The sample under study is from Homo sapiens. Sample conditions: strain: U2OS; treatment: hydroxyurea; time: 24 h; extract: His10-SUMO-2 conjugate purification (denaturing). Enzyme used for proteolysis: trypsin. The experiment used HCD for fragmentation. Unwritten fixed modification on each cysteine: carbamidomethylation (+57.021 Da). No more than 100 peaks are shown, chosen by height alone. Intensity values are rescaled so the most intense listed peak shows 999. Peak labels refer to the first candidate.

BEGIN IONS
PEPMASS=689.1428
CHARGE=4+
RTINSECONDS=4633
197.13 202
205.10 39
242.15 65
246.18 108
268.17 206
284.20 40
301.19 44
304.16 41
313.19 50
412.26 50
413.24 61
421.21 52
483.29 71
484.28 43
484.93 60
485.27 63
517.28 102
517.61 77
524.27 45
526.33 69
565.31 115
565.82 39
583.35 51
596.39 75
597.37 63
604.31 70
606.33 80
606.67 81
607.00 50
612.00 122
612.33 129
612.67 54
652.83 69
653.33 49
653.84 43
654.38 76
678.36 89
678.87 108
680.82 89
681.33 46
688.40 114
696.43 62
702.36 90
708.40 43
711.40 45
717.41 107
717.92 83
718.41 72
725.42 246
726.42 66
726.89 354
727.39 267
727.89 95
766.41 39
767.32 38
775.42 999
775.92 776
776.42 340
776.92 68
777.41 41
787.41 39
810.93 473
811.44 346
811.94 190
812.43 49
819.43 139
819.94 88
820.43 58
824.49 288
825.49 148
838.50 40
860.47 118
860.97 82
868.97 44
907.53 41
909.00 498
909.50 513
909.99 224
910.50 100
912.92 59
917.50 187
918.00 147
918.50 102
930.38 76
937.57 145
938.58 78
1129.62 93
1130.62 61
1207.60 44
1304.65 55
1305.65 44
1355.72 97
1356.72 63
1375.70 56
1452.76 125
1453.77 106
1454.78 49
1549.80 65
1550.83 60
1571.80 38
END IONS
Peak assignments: 197.13 is PV internal, 242.15 is LQ internal, 246.18 is y2+, 268.17 is PVA internal, 284.20 is b3+, 313.19 is LQA internal, 412.26 is b4+, 413.24 is ALEV internal, 421.21 is PPPE internal, 483.29 is b5+, 484.93 is y13+++, 485.27 is y13+++ 13C, 517.28 is y14+++, 517.61 is y14+++ 13C, 565.31 is y10++, 565.82 is y10++ 13C, 606.33 is y17+++, 678.36 is y12++, 708.40 is b7-NH3+, 725.42 is b7+, 726.42 is b7+ 13C, 726.89 is y13++, 727.39 is y13++ 13C, 727.89 is y13++ 13C2, 766.41 is y14-H2O++, 775.42 is y14++, 775.92 is y14++ 13C, 776.42 is y14++ 13C2, 776.92 is y14++ 13C3, 810.93 is y15++, 811.44 is y15++ 13C, 811.94 is y15++ 13C2, 824.49 is b8+, 825.49 is b8+ 13C, 860.47 is y16++, 860.97 is y16++ 13C, 909.00 is y17++, 909.50 is y17++ 13C, 909.99 is y17++ 13C2, 910.50 is y17++ 13C3, 937.57 is b9+, 938.58 is b9+ 13C, 1129.62 is y10+, 1130.62 is y10+ 13C, 1355.72 is y12+, 1356.72 is y12+ 13C, 1452.76 is y13+, 1453.77 is y13+ 13C, 1454.78 is y13+ 13C2
Suggested sequence: AVLQALEVLPVAPPPEPRSLTAEEVK
ID confidence: 99%
Other contenders: -
Molecular formula: C125H209N31O38; Source protein: ATPase family AAA domain-containing protein 2 (ATAD2, Q6PL18); Position in protein: 951-976; Protein's organism: Homo sapiens; Observed mass: 2752.542 Da; Residues the ladder does not order: A1-L3, L6-E7, P15-E16, P17-E24, V25-K26